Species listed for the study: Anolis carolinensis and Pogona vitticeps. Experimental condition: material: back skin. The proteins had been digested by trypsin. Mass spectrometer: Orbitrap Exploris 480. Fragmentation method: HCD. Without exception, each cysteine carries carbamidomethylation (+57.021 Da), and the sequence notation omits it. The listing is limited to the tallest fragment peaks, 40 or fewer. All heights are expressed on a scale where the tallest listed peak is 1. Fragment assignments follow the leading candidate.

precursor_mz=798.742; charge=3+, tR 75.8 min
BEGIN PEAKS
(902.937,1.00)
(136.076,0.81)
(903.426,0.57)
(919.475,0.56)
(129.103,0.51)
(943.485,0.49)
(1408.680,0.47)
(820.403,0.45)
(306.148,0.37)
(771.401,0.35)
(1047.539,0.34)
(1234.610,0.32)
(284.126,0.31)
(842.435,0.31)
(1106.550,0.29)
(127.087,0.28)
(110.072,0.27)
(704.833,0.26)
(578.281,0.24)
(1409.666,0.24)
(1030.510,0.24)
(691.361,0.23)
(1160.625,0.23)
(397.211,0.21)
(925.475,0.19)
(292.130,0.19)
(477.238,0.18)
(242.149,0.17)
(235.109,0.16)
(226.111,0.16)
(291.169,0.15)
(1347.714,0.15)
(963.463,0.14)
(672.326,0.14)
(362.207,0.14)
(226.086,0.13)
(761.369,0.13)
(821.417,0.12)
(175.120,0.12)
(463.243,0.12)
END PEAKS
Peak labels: y3 (291.169) | y4 (362.207) | y5 (477.238) | y6 (578.281) | y7 (691.361) | y8 (820.403) | y9 (919.475) | y10 (1047.539) | y11 (1160.625) | b6 (672.326) | b7 (771.401) | b8 (842.435) | b9 (943.485) | b10 (1106.550) | b11 (1234.610) | b12 (1347.714) | y1-H2O (129.103) | y10-NH3 (1030.510) | b9-H2O (925.475) | b9-H2O 2+ (463.243) | internal QL (242.149) | internal YQ (292.130) | imm. Y (136.076)
Suggested sequence: SLDREAVATYQLQVEITDASGK
Estimated confidence: 90%
Mods: none
Formula: C102H168N28O38
Bond coverage: 14 of 21
Protein: Cadherin-13 (CDH13, A0A6J0UAB1)
Position in protein: 203-224
Neutral mass: 2393.204 Da